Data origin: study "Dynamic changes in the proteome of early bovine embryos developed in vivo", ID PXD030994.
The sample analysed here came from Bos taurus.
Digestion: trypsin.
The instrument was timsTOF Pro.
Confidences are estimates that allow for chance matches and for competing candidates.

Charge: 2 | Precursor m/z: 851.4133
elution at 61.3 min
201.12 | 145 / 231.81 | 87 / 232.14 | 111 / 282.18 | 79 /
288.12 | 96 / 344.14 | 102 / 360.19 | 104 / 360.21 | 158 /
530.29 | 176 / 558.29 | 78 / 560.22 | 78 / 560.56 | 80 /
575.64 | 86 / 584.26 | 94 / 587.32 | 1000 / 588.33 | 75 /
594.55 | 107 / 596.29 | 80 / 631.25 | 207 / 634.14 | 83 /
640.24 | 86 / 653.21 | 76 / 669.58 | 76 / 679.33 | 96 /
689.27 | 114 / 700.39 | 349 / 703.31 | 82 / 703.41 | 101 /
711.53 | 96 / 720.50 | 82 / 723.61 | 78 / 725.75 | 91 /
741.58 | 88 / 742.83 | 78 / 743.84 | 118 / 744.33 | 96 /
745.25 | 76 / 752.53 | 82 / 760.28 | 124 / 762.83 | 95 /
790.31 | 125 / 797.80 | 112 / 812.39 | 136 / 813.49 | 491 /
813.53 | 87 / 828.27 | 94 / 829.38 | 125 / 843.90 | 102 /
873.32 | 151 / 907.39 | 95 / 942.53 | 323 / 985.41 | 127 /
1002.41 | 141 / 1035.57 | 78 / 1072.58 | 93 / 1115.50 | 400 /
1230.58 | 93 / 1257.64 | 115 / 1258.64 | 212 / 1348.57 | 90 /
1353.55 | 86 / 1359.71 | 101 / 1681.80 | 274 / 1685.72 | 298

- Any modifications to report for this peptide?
  No, none.

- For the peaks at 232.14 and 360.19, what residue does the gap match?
  Difference 128.05, in line with glutamine (Q) (residue mass 128.06).

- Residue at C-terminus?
  Arginine, symbol R.

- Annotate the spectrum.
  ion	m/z
y2	232.14
y3	360.19
y5	530.29
y6	587.32
y7	700.39
y8	813.49
y9	942.53
y12	1257.64
b3	344.14
b6	631.25
b7	760.28
b9	1002.41
b10	1115.50
int. TGE	288.12

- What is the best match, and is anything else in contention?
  {"EDVTGEEELIGGIQGR": 0.99}

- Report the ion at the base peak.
  Identity of m/z 587.32: y6 - the last 6 residues (GGIQGR), charge 1+.

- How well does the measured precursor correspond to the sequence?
  The theoretical m/z is 851.4181, which gives an error of -5.7 ppm.

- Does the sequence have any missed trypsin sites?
  None present.

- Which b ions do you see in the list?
  b3, b6, b7, b9 and b10.